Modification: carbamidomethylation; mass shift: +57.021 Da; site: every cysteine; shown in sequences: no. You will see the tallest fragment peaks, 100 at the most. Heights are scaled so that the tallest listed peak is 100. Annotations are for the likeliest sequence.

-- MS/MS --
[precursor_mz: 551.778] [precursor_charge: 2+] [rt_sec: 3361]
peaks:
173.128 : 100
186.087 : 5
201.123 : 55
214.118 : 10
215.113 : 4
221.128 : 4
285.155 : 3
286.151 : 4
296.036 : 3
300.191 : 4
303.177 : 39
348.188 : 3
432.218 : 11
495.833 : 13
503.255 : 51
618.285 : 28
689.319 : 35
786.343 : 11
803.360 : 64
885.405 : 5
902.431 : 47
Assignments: nothing assigned
Call: none found
Neutral mass: 1101.541 Da

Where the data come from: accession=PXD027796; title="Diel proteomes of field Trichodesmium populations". Recorded for this sample: organism: Trichodesmium; material: colonies of mixed morphology; setting: open ocean surface, subtropical Atlantic; extract: SDS protein extract, tryptic digest. Cleaved with trypsin. MS/MS acquired on Q Exactive HF.